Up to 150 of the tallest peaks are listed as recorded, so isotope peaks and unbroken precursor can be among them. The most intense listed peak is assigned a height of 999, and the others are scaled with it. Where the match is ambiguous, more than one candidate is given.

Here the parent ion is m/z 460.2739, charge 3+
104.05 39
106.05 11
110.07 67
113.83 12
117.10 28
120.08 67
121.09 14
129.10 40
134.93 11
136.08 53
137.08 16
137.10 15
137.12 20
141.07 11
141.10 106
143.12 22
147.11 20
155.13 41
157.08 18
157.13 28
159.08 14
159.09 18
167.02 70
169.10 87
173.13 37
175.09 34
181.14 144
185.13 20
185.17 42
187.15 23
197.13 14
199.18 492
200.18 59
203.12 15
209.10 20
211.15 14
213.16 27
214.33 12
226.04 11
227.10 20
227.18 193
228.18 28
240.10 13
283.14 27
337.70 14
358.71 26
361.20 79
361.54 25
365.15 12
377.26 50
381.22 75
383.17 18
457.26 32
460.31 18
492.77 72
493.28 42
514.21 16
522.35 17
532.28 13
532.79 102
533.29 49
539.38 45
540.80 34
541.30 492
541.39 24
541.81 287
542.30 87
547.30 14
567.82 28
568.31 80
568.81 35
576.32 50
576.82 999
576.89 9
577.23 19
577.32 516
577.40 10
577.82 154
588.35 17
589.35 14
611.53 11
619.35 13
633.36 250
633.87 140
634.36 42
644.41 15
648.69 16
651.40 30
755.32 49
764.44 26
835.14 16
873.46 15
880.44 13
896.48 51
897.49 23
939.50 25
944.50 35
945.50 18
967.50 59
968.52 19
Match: IIAPANMER(+6)PVR(+6) (0.99)
Mods: a heavy SILAC label on R9 and a heavy SILAC label on R12 | Chemical formula: C47[13C]12H103N19O16S | Explained intensity: 76% | Backbone bonds with an ion: 8 of 11 | Neutral mass: 1377.800 Da
Peak identities: 181.14 is y(1); 377.26 is y(3); 539.38 is y(4); 457.26 is y(7)^2; 492.77 is y(8)^2; 541.30 is y(9)^2; 361.20 is y(9)^3; 576.82 is y(10)^2; 633.36 is y(11)^2; 227.18 is b(2); 522.35 is y(4)-NH3; 651.40 is y(5)-NH3; 896.48 is y(7)-NH3; 532.79 is y(9)-NH3^2; 567.82 is y(10)-H2O^2; 568.31 is y(10)-NH3^2; 199.18 is a(2); 141.10 is AP-CO internal; 157.13 is IA-CO internal; 169.10 is AP internal; 185.13 is IA internal; 197.13 is PV internal; 283.14 is PAN internal; 104.05 is Imm-M; 200.18 is a(2) M+1; 228.18 is b(2) M+1; 361.54 is y(9)^3 M+1; 493.28 is y(8)^2 M+1; 533.29 is y(9)-NH3^2 M+1; 541.81 is y(9)^2 M+1; 542.30 is y(9)^2 M+2; 568.81 is y(10)-NH3^2 M+1; 577.32 is y(10)^2 M+1; 577.82 is y(10)^2 M+2; 633.87 is y(11)^2 M+1; 634.36 is y(11)^2 M+2

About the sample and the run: The biological source of the sample is Homo sapiens. Recorded for this sample: strain: SNU-16; material: cells; health: stomach cancer; fraction: fraction 6. The sample was digested using trypsin. The peptide ions were fragmented by HCD; the mass spectrometer was Q Exactive.